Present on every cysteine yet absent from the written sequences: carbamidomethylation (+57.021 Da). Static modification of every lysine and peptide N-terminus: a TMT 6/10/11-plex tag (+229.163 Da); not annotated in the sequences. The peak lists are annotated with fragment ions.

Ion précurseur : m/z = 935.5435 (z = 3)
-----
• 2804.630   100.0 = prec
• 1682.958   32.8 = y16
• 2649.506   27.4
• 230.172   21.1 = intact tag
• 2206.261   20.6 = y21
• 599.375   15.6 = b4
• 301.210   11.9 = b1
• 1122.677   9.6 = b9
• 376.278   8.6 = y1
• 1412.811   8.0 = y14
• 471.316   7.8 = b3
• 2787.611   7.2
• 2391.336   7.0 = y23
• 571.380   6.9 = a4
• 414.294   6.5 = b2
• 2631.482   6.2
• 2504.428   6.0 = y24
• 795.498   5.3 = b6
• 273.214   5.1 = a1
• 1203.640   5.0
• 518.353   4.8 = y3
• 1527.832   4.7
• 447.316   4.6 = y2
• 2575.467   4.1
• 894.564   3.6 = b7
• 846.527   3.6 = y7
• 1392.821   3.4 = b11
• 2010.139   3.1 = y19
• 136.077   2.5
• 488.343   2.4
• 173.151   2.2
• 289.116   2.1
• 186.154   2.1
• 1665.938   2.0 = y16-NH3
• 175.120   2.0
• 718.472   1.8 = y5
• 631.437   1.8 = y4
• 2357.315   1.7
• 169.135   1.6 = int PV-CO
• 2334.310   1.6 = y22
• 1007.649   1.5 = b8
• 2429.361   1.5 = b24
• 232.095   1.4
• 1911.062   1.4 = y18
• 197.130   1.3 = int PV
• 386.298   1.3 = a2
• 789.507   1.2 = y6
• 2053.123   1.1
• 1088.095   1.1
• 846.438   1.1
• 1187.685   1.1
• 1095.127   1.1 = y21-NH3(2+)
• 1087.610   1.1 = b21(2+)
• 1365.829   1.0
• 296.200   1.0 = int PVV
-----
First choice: ALGQPVVIDNRPGAGGNIGASLAAK
Estimated probability: 99%
Share of listed intensity explained: 80% | Bond coverage: 16 of 24 | Source protein: Probable extra-cytoplasmic solute receptor (H16_B0202, Q0K4S1) | Residues: 69-93 | Observed mass: 2803.609 Da

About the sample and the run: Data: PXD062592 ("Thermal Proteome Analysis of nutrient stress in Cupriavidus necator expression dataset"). Organism of origin: Cupriavidus necator H16. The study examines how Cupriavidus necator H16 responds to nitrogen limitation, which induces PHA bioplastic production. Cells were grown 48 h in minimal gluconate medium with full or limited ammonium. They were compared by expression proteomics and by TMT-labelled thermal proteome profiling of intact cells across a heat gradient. Sample details: strain: H16; material: cells. The peptides result from digestion with trypsin. Which instrument? Q Exactive. Fragment m/z values are singly charged equivalents where a charge could be assigned, and as recorded otherwise.